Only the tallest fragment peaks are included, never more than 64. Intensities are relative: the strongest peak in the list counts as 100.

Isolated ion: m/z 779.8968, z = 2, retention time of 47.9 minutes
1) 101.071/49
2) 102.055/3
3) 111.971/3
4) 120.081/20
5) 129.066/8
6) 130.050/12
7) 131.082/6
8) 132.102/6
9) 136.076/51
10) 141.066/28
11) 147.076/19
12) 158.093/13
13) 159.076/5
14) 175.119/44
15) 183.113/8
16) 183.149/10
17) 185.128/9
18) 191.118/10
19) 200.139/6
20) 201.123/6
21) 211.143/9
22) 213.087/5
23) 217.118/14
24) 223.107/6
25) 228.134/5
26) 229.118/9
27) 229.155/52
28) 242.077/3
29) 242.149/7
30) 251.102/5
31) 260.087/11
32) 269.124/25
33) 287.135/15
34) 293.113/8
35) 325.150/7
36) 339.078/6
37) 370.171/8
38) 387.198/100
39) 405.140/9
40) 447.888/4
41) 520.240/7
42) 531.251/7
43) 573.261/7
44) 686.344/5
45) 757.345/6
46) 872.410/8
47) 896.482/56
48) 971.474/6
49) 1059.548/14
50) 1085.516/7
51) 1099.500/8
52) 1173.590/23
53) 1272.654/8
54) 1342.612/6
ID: GTQVNYPILADPDR, almost certain, 99%
PTMs: none
Chemical formula: C68H107N19O23
Theoretical neutral mass: 1557.7787 Da
Precursor mass error: +0.2 ppm
Backbone bonds with an ion: 9 of 13
Observed mass: 1557.779 Da
Cleavage: one end was not made by the enzyme
Fragment matches:
1) 101.071/49 immonium Q
2) 102.055/3 ?
3) 111.971/3 ?
4) 120.081/20 ?
5) 129.066/8 ?
6) 130.050/12 ?
7) 131.082/6 a2
8) 132.102/6 ?
9) 136.076/51 immonium Y
10) 141.066/28 b2-H2O
11) 147.076/19 ?
12) 158.093/13 y1-NH3
13) 159.076/5 b2
14) 175.119/44 y1
15) 183.113/8 ?
16) 183.149/10 internal-PI-CO
17) 185.128/9 internal-LA
18) 191.118/10 ?
19) 200.139/6 internal-QV-CO
20) 201.123/6 ?
21) 211.143/9 internal-PI
22) 213.087/5 internal-DP
23) 217.118/14 ?
24) 223.107/6 ?
25) 228.134/5 internal-QV
26) 229.118/9 ?
27) 229.155/52 ?
28) 242.077/3 ?
29) 242.149/7 ?
30) 251.102/5 ?
31) 260.087/11 ?
32) 269.124/25 b3-H2O
33) 287.135/15 b3
34) 293.113/8 ?
35) 325.150/7 ?
36) 339.078/6 ?
37) 370.171/8 y3-NH3
38) 387.198/100 y3
39) 405.140/9 ?
40) 447.888/4 ?
41) 520.240/7 ?
42) 531.251/7 ?
43) 573.261/7 y5
44) 686.344/5 y6
45) 757.345/6 ?
46) 872.410/8 ?
47) 896.482/56 y8
48) 971.474/6 ?
49) 1059.548/14 y9
50) 1085.516/7 ?
51) 1099.500/8 ?
52) 1173.590/23 y10
53) 1272.654/8 y11
54) 1342.612/6 ?

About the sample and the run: This one is from Synechococcus elongatus PCC 7942 = FACHB-805. The sample: strain: PCC 7942; material: isolated thylakoid membranes; genotype: wild type; medium: BG11; treatment: growth light (40 µmol photons m-2 s-1); time: 14 days. Proteins were cut into peptides with trypsin. MS instrument: Q Exactive.